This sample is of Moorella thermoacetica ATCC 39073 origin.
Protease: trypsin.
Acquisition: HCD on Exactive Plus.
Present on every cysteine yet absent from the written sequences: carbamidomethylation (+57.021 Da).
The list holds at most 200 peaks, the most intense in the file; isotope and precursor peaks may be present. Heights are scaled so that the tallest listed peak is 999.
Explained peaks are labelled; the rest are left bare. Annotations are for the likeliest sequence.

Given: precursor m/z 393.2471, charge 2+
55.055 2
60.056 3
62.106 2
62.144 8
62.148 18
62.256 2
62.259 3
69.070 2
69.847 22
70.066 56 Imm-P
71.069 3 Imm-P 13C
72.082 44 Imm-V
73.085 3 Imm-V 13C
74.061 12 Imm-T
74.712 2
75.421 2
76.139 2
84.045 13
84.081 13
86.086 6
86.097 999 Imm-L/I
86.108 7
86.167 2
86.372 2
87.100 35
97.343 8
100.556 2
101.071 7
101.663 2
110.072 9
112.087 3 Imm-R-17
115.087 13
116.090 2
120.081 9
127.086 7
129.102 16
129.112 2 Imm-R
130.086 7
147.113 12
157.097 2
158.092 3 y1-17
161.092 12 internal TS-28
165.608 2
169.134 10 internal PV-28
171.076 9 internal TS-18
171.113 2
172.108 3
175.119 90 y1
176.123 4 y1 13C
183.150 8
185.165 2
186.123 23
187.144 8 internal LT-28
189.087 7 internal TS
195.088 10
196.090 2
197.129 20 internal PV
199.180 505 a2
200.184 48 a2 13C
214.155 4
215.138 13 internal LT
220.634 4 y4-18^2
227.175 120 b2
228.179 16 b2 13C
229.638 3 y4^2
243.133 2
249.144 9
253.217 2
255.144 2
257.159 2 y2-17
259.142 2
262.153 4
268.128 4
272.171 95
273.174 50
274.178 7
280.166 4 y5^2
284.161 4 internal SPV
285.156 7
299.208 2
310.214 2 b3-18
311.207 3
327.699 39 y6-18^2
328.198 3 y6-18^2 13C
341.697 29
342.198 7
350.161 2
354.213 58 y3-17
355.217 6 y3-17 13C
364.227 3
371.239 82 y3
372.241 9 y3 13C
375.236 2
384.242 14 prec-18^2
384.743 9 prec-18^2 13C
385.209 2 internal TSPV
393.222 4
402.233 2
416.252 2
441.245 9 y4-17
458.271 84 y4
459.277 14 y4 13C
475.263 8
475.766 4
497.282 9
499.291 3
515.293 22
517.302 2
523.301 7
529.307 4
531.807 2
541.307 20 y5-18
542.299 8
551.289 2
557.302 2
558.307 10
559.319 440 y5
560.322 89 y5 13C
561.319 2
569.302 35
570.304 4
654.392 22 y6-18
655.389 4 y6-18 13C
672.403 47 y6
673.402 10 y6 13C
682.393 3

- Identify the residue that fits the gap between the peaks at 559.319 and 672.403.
  The residue matching the gap of 113.084 is leucine or isoleucine (L/I), residue mass 113.084.

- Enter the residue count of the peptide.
  7 residues.

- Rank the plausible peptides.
  1) LLTSPVR, probability 0.99

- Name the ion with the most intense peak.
  m/z 86.097 corresponds to Imm-L/I, i.e. the immonium ion of leucine or isoleucine.

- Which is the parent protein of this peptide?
  Sulfide dehydrogenase (Flavoprotein) subunit SudA (Moth_1517, Q2RIB3), residues 337 to 343 (not unique: other genes encoding it, 1).